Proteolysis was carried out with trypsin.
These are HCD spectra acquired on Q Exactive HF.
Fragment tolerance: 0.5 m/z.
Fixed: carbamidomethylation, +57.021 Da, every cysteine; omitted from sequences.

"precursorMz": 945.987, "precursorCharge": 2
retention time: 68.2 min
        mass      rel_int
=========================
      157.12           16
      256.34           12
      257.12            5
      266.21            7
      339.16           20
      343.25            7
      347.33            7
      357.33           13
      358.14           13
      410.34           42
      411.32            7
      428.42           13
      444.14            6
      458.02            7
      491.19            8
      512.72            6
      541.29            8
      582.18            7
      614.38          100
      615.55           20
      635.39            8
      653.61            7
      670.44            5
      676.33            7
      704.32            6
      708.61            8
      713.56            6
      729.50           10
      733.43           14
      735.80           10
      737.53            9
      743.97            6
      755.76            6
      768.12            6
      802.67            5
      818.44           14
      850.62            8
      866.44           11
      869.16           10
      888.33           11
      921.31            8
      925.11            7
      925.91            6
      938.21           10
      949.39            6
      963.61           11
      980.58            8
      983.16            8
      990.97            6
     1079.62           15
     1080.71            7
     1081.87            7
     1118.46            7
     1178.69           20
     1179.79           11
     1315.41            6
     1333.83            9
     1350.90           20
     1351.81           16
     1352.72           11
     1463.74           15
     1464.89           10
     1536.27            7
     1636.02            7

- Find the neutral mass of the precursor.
  The value is 1889.959 Da, the product of (m/z − 1.00728) and 2.

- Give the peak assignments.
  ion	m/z
y3+ +GDR	347.33
y6+ +PAV	614.38
y7+ +D	729.50
y8+ +H	866.44
y9+ +N	980.58
y10+ +V	1079.62
y11+ +V	1178.69
y13+ +GD	1350.90
y14+ +I	1463.74
y15++ +A	768.12
y16+ +T	1636.02
y16++	818.44
b1+ +[Carbamyl]-L	157.12
b2+ +V	256.34
b3+ +T	357.33
b4+ +A	428.42
b5+ +I	541.29
b7+ +GD	713.56
y9-NH3+	963.61
y13-NH3+	1333.83
b3-H2O+	339.16
b4-H2O+	410.34
b4-H2O+ iso1	411.32
y6+ iso1	615.55
y10+ iso1	1080.71
y11+ iso1	1179.79
y13+ iso1	1351.81
y14+ iso1	1464.89

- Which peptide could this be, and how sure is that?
  [Carbamyl]-LVTAIGDVVNHDPAVGDR (good, 90%)

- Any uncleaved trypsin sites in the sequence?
  None present.